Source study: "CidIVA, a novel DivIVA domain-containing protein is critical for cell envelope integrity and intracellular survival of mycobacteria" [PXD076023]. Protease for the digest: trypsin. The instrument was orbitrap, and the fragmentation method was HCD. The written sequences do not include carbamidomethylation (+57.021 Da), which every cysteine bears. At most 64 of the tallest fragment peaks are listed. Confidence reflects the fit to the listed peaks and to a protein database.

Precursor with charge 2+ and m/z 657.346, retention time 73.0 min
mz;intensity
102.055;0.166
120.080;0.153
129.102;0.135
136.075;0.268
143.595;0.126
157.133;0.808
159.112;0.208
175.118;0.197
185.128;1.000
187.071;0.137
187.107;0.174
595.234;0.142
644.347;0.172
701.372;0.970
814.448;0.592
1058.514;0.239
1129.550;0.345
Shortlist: {"LAADELGPSWVR": 0.99}
Share of listed intensity explained: 79%; Order taken from the database: L1-A2, D4-E5, P8-V11
Ion assignments: 175.118 (y1), 644.347 (y5), 701.372 (y6), 814.448 (y7), 1058.514 (y9), 1129.550 (y10), 185.128 (b2), 157.133 (a2), 187.071 (internal AD), 102.055 (imm E)